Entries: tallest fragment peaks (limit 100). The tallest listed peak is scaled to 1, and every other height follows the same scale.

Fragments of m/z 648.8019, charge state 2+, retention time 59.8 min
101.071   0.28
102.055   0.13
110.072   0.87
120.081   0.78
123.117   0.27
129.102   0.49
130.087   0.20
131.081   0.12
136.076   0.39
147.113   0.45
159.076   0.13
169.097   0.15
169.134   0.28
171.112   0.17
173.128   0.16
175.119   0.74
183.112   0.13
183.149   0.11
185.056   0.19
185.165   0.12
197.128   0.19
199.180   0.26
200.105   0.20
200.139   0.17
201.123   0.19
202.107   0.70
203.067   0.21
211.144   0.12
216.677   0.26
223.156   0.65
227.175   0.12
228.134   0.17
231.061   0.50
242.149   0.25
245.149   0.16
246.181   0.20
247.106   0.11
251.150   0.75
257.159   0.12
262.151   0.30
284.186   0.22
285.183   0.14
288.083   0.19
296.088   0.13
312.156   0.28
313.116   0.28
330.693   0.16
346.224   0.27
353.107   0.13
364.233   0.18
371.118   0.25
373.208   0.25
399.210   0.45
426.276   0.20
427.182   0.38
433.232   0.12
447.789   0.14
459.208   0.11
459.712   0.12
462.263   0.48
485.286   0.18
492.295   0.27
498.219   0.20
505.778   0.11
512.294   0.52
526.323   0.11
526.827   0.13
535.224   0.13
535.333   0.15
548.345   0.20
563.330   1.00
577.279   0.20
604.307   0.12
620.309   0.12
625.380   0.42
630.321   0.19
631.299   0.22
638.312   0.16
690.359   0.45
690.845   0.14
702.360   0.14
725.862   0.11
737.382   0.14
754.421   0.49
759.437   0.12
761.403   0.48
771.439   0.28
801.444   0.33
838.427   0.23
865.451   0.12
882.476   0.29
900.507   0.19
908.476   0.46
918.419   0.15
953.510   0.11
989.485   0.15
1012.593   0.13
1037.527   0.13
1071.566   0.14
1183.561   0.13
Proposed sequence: DDGTFALDSEVK 99%
Mods: none
Chemical formula: C55H85N13O23
Error: +0.9 ppm
Bond coverage: 9 of 11
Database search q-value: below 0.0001
Neutral mass: 1295.589 Da
Order not shown by the fragments: S9-E10
Annotated peaks: 147.113 is y1+, 246.181 is y2+, 462.263 is y4+, 577.279 is y5+, 690.359 is y6+, 761.403 is y7+, 908.476 is y8+, 231.061 is b2+, 288.083 is b3+, 129.102 is y1-H2O+, 130.087 is y1-NH3+, 371.118 is b4-H2O+, 203.067 is a2+, 102.055 is Imm-E, 120.081 is Imm-F
Probable second peptide in the scan: HLLQAPVDDAQEILHSR (3+), giving 175.119 is y1+, 251.150 is b2+, 262.151 is y2+, 364.233 is b3+, 399.210 is y3+, 492.295 is b4+, 512.294 is y4+, 563.330 is b5+, 625.380 is y5+, 754.421 is y6+, 882.476 is y7+, 953.510 is y8+

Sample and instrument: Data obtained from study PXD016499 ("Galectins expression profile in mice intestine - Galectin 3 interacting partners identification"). The sample originates from Mus musculus. Experimental condition: strain: C57BL/6; material: jejunum enterocytes. The proteins had been digested by trypsin. Fragmentation mode: HCD.